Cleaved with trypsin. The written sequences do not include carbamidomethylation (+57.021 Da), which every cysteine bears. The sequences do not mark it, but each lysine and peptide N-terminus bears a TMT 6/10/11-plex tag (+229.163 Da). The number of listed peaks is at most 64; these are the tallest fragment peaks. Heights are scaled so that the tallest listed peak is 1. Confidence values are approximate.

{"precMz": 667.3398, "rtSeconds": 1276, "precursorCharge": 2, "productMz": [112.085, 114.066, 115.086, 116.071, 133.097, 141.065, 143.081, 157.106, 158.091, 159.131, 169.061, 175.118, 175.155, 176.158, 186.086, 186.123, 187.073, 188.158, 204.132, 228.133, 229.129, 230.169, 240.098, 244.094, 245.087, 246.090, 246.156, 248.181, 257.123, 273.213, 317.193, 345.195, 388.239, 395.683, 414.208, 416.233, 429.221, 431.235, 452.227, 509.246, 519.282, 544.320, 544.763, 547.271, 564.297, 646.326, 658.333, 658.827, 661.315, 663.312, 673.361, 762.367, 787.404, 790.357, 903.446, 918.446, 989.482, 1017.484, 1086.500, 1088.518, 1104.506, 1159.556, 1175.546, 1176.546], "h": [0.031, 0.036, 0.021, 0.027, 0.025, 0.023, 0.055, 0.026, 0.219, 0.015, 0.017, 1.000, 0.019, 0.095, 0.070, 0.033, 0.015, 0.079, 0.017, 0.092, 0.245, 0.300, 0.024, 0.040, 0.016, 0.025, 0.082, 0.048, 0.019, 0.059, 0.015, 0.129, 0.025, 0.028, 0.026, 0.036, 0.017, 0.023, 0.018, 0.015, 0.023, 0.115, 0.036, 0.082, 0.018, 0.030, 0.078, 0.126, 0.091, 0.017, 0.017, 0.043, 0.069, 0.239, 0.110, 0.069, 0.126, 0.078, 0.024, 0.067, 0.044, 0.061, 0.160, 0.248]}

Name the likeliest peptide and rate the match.
1) DAMNEINAAR 0.99

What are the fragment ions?
112.085 Imm-R-NH3; 115.086 int(AA-CO); 143.081 int(AA); 157.106 y1-H2O; 158.091 y1-NH3; 175.118 y1; 186.086 int(NA); 228.133 int(IN); 229.129 y2-NH3; 230.169 cleaved tag; 244.094 int(NE); 246.090 int(MN); 246.156 y2; 257.123 int(NAA); 317.193 y3; 345.195 b1; 388.239 a2; 414.208 y4-NH3; 416.233 b2; 431.235 y4; 519.282 a3; 544.320 y5; 547.271 b3; 658.333 parent-H2O²⁺; 658.827 parent-NH3²⁺; 661.315 b4; 673.361 y6; 762.367 a5; 787.404 y7; 790.357 b5; 903.446 b6; 918.446 y8; 989.482 y9; 1017.484 b7; 1088.518 b8; 1159.556 b9

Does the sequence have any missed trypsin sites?
Missed cleavages: none.

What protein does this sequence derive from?
PHB domain-containing protein (HaLaN_13128, A0A699Z286, Haematococcus lacustris), residues 159 to 168 (shared; other genes: 3).

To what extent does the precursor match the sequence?
The error is -0.6 ppm, given a calculated m/z of 667.3402.

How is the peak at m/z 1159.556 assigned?
m/z 1159.556 is labelled b9, which refers to the first 9 residues (DAMNEINAA), charge 1+.